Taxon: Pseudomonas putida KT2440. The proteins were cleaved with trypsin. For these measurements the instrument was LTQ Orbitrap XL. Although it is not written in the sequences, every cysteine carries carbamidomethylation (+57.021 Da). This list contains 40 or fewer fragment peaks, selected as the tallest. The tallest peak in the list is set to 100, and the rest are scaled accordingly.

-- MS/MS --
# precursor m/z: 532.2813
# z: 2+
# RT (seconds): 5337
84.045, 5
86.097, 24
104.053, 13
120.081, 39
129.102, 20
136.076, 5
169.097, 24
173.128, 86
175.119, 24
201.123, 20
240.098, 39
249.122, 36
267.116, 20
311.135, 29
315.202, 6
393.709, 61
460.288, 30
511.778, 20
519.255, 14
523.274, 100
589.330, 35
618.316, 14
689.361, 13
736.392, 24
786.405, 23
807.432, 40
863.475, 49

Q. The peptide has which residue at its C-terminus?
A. Arginine [R].

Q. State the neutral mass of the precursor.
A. That works out to 1062.548 Da: (m/z − 1.00728) × 2.

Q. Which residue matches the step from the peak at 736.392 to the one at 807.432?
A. For a gap of 71.040, the match is alanine (A), with residue mass 71.037.

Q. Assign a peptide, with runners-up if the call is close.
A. QQAFETLAR
Certainty: very strong

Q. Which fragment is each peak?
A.
* 84.045 = immonium E-H2O
* 86.097 = immonium L/I
* 120.081 = immonium F
* 175.119 = y1+
* 240.098 = b2-NH3+
* 311.135 = b3-NH3+
* 460.288 = y4+
* 523.274 = p-H2O++
* 589.330 = y5+
* 736.392 = y6+
* 807.432 = y7+

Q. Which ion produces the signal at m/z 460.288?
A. Identity of m/z 460.288: y4+ - the last 4 residues (TLAR), charge 1+.

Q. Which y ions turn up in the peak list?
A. y1, y4, y5, y6 and y7.

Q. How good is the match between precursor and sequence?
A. theoretical_mz=532.2802; error=+2.1 ppm.

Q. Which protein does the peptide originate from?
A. Glutamate--cysteine ligase (gshA, Q88R90), residues 484 to 492.